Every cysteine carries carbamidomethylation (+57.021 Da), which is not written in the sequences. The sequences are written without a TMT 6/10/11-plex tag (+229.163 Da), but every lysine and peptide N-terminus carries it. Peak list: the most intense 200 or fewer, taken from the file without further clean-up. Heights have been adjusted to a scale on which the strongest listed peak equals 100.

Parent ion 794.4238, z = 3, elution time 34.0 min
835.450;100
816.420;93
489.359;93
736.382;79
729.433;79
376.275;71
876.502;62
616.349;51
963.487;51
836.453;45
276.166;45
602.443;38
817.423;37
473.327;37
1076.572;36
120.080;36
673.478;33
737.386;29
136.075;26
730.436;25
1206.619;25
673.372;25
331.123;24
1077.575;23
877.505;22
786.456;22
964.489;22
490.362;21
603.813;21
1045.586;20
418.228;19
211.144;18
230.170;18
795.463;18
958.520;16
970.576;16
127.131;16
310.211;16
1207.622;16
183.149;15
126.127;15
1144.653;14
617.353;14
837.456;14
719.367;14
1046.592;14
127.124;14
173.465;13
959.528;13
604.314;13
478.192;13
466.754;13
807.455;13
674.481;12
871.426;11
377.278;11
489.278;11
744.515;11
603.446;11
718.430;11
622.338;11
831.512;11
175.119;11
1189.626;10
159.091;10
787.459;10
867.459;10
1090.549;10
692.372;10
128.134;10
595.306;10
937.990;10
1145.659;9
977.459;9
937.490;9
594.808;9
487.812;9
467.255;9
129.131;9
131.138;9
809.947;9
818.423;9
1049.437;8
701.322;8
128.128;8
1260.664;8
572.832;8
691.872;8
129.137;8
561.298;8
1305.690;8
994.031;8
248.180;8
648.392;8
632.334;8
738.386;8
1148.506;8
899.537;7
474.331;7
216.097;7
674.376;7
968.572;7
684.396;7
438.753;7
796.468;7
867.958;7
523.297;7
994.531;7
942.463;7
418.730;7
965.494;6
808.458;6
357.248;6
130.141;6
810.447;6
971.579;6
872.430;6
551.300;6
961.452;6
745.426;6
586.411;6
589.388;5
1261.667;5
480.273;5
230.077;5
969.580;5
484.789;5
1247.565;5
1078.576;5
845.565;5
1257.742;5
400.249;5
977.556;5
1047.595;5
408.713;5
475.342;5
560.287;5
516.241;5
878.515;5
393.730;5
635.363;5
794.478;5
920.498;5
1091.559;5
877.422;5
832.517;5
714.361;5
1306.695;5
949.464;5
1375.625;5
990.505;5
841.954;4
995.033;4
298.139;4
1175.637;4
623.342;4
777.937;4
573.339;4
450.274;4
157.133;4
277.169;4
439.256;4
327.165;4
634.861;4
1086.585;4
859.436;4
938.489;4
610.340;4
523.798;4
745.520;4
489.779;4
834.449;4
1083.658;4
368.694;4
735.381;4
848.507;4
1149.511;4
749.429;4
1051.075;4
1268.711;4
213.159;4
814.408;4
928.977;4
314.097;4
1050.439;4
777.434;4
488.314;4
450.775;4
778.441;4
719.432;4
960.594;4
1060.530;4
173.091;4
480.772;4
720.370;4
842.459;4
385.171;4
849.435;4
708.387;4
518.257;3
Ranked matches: {"AVTDIFTNDVLFPSAAVDTR": "confident, 99%"}
Share of listed intensity explained: 37%
Bond coverage: 13 of 19
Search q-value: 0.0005
Protein match: Uncharacterized protein (CTHT_0012200, G0S135)
Location: 697-716
Taxon: Chaetomium thermophilum
Neutral mass: 2380.250 Da
Order not shown by the fragments: A1-D4, N8-D9, A16-D18
Matched peaks: 120.080 -> F immonium, 126.127 -> reporter ion, 127.124 -> reporter ion, 127.131 -> reporter ion, 128.128 -> reporter ion, 128.134 -> reporter ion, 129.131 -> reporter ion, 129.137 -> reporter ion, 130.141 -> reporter ion, 131.138 -> reporter ion, 175.119 -> y(1), 230.170 -> intact tag, 276.166 -> y(2), 277.169 -> y(2) M+1, 327.165 -> int. PSAA, 331.123 -> int. TND, 408.713 -> y(8) 2+, 473.327 -> a(3), 474.331 -> a(3) M+1, 478.192 -> int. FTND, 561.298 -> y(5), 616.349 -> b(4), 617.353 -> b(4) M+1, 632.334 -> y(6), 719.367 -> y(7), 720.370 -> y(7) M+1, 729.433 -> b(5), 730.436 -> b(5) M+1, 816.420 -> y(8), 817.423 -> y(8) M+1, 818.423 -> y(8) M+2, 848.507 -> a(6), 876.502 -> b(6), 877.505 -> b(6) M+1, 878.515 -> b(6) M+2, 963.487 -> y(9), 964.489 -> y(9) M+1, 965.494 -> y(9) M+2, 977.556 -> b(7), 1076.572 -> y(10), 1077.575 -> y(10) M+1, 1078.576 -> y(10) M+2, 1175.637 -> y(11), 1206.619 -> b(9), 1207.622 -> b(9) M+1, 1305.690 -> b(10), 1306.695 -> b(10) M+1

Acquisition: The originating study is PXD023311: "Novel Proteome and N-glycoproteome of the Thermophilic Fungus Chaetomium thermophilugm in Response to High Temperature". Sample from Thermochaetoides thermophila. Recorded for this sample: strain: CGMCC 3.17990; material: mycelium; medium: CCM medium; time: 3 days growth; temperature: 30, 50 and 55 °C mixed in one TMT set; fraction: 7. Digestion protease: trypsin. Acquired on Q Exactive Plus with HCD.